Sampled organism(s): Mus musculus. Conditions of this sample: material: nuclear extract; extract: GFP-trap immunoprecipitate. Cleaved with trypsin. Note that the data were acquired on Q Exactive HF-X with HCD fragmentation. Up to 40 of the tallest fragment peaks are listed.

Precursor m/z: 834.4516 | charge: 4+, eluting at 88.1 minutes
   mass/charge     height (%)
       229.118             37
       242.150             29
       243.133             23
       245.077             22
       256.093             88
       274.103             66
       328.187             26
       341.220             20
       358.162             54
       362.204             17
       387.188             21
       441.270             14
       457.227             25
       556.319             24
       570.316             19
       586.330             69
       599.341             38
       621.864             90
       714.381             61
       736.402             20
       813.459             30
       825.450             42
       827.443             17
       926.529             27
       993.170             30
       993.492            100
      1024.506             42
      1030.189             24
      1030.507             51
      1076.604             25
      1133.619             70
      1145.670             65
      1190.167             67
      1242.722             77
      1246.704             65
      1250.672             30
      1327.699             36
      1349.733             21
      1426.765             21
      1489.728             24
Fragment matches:
- 229.118: int(DL)
- 243.133: int(EI)
- 245.077: int(ED)
- 256.093: b3-H2O
- 274.103: b3
- 328.187: int(DLV)
- 358.162: int(IED)
- 387.188: b4
- 441.270: int(DLVL)
- 457.227: int(EDLV)
- 599.341: y5
- 621.864: y11++
- 736.402: y6
- 1133.619: y20++
- 1145.670: y10
- 1190.167: y21++
- 1242.722: y11
- 1246.704: y22++
Matches: {"GSEIEDLVLLDEEARPVNLPPALKHPQELL": "probable"}
Modifications: none; Molecular formula: C149H244N38O48; Monoisotopic mass: 3333.7820 Da; Precursor error: -1.4 ppm; Cleavages seen: 9 of 29; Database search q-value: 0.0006; Protein: CDKN2A-interacting protein (Cdkn2aip, Q8BI72); Residues: 534-563; Precursor neutral mass: 3333.777 Da; Stretches of unproven order: G1-E3, E5-V8, D11-L19, P21-K24, P26-L30